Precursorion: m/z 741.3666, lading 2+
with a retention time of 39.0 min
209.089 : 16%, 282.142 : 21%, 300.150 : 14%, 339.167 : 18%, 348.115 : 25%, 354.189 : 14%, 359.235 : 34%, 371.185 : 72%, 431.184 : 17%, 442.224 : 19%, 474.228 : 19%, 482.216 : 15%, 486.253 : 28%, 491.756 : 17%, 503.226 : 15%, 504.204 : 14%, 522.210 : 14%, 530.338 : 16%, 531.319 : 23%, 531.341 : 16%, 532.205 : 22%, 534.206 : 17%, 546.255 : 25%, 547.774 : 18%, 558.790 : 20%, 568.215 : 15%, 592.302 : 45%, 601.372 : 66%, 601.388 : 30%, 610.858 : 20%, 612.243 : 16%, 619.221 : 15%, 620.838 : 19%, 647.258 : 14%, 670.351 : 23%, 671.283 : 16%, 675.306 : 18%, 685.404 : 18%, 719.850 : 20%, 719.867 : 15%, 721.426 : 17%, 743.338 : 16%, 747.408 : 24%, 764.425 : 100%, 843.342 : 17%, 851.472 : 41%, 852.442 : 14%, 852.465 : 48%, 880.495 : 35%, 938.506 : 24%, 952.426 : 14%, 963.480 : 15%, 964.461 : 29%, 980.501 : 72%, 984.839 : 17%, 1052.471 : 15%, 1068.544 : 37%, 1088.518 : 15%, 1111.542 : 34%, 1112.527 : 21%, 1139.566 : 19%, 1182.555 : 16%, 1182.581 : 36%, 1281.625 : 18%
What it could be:
1. EAVAMESYAK(carb)ALR - high, 90%
Mods: carbamylation on K10 | Chemical formula: C63H104N18O21S | Backbone bonds with an ion: 9 of 12 | Observed mass: 1480.719 Da | Order taken from the database: E1-A2, A11-R13
Peak labels: 764.425 y6, 980.501 y8, 371.185 b4, 601.372 y5, 851.472 y7, 1182.581 y10, 359.235 y3, 1111.542 y9, 747.408 y6-17, 282.142 b3-18, 547.774 y9-17^2+, 1281.625 y11, 530.338 y4, 963.480 y8-17, 300.150 b3

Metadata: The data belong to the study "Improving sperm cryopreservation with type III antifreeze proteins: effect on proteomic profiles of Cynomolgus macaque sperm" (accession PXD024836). The study asks how antifreeze protein III (AFP III) protects cynomolgus macaque sperm during cryopreservation. Sperm proteomes of three groups were compared: fresh sperm, sperm frozen-thawed without AFP III, and sperm frozen-thawed with 0.1 µg/ml AFP III. The protein sample was treated with trypsin for digestion. Acquired on timsTOF Pro.